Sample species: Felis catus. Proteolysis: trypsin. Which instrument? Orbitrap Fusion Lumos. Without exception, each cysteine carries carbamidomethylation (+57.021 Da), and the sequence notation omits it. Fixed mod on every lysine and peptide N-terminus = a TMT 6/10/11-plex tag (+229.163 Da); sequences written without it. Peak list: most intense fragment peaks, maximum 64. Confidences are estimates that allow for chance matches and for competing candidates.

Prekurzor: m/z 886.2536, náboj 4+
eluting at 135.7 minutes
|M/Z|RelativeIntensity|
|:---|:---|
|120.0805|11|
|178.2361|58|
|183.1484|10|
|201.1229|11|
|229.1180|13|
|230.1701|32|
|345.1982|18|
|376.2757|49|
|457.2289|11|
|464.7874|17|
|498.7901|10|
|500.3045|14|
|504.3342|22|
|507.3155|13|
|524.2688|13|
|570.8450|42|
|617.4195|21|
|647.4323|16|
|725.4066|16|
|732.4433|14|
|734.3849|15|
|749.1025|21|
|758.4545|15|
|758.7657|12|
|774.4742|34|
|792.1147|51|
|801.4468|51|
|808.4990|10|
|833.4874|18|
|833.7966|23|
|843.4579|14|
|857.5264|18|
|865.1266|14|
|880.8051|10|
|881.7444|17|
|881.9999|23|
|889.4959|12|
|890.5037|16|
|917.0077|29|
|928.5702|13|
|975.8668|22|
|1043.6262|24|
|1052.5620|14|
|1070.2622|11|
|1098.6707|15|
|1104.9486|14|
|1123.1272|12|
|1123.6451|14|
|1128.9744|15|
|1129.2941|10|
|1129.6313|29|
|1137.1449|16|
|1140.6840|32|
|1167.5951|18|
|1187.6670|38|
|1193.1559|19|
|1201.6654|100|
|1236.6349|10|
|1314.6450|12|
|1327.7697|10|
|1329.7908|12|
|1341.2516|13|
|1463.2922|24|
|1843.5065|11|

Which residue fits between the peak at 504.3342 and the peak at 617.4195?
The difference is 113.0853, which corresponds to leucine or isoleucine (L/I), residue mass 113.0841.

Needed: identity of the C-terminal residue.
It is lysine (K).

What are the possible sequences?
DLPRPSEVNETILRPLNVEPPLTDLQK
Match probability: 99%

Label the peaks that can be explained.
[(201.1229, "EV-CO internal"), (229.1180, "EV internal"), (230.1701, "intact tag"), (345.1982, "b1"), (376.2757, "y1"), (464.7874, "y6-H2O(2+)"), (504.3342, "y2"), (524.2688, "PPLTD internal"), (570.8450, "y8(2+)"), (617.4195, "y3"), (725.4066, "b17(3+)"), (732.4433, "y4"), (734.3849, "b11(2+)"), (801.4468, "b19(3+)"), (833.4874, "y5"), (833.7966, "b20(3+)"), (881.7444, "p-H2O(4+)"), (881.9999, "p-NH3(4+)"), (917.0077, "b14-NH3(2+)"), (928.5702, "y6-H2O"), (975.8668, "b24(3+)"), (1043.6262, "y7"), (1137.1449, "b18(2+)"), (1140.6840, "y8"), (1193.1559, "b19-NH3(2+)"), (1201.6654, "b19(2+)"), (1463.2922, "b24(2+)")]
Another precursor seems to contribute: LTGTVGVAAVTAGPGLTNTVTAVK, 3+, precursor 886.19. Ions: y4 647.4323, b7 857.5264, b10 1098.6707, b13 1327.7697, y11 1329.7908